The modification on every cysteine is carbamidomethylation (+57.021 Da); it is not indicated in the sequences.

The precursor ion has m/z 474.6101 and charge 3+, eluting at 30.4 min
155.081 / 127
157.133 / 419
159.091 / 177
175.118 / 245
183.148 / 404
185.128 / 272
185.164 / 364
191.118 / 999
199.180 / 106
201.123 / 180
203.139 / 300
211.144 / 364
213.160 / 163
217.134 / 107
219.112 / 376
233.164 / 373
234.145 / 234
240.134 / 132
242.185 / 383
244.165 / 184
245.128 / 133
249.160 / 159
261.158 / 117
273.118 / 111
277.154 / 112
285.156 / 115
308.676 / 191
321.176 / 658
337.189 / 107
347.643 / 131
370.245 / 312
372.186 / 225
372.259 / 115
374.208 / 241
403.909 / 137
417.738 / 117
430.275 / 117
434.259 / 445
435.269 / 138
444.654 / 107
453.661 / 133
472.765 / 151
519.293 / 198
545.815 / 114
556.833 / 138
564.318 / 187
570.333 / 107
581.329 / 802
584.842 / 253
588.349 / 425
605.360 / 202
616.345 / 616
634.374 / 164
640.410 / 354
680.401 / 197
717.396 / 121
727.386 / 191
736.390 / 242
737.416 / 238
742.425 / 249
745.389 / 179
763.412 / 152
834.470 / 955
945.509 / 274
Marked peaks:
191.118  a2
219.112  b2
234.145  y2
321.176  y3
370.245  int LKQ
417.738  y8++
434.259  y4
472.765  y9-H2O++
545.815  y10++
570.333  b5-H2O
581.329  y5
588.349  b5
680.401  y6
737.416  y7
742.425  b7
834.470  y8
945.509  y9-NH3
Candidate: AFLKQPGVFLSSK, very high
Modified residues: none; Calculated monoisotopic mass: 1420.8078 Da; Error: +0.4 ppm; Intensity explained: 41%; Bond coverage: 9 of 12; Precursor neutral mass: 1420.808 Da

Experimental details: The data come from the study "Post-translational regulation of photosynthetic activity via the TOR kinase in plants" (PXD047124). In terms of species, the sample is from Nicotiana benthamiana. Recorded for this sample: material: leaf. enzyme=trypsin. Instrument: Q Exactive; fragmentation: HCD.